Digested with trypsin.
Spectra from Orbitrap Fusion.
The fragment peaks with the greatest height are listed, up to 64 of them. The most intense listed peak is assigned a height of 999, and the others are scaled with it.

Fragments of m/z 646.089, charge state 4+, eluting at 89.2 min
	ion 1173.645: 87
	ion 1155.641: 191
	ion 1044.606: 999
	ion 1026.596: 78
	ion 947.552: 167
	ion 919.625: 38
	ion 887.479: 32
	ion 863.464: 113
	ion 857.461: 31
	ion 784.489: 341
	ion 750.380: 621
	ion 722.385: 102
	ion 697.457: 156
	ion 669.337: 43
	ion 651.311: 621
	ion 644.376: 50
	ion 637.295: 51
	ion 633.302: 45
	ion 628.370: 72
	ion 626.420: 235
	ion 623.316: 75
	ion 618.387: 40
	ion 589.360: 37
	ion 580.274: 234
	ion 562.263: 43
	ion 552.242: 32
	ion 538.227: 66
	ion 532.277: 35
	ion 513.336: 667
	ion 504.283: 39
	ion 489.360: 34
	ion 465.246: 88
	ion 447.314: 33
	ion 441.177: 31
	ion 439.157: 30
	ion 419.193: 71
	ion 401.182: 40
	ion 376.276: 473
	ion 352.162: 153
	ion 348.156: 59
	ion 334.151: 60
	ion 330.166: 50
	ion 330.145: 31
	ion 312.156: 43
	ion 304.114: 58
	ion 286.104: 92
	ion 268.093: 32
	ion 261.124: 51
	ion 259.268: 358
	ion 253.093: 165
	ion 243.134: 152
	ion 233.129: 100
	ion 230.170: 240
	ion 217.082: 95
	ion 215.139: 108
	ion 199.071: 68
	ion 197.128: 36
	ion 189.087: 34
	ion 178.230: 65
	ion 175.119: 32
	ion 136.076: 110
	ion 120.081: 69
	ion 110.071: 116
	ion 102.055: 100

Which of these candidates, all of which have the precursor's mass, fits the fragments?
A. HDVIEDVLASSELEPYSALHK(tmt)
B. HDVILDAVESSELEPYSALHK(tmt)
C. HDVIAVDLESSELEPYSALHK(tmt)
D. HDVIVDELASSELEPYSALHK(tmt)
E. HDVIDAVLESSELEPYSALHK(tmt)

Candidate E, HDVIDAVLESSELEPYSALHK(tmt).

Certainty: 99%
Ions assigned:
376.276: y(1)
513.336: y(2)
626.420: y(3)
697.457: y(4)
784.489: y(5)
947.552: y(6)
1044.606: y(7)
1173.645: y(8)
253.093: b(2)
352.162: b(3)
465.246: b(4)
233.129: b(4)²⁺
580.274: b(5)
651.311: b(6)
750.380: b(7)
863.464: b(8)
1026.596: y(7)-H2O
1155.641: y(8)-H2O
334.151: b(3)-H2O
562.263: b(5)-H2O
633.302: b(6)-H2O
623.316: a(6)
722.385: a(7)
189.087: internal ES-CO
199.071: internal ES-H2O
215.139: internal LE-CO
217.082: internal ES
243.134: internal LE
261.124: internal PY
286.104: internal ESS-H2O
304.114: internal ESS
312.156: internal LES-H2O
330.145: internal PYS-H2O
330.166: internal LES
348.156: internal PYS
419.193: internal PYSA
532.277: internal PYSAL
669.337: internal PYSALH
102.055: E immonium
110.071: H immonium
136.076: Y immonium
230.170: whole tag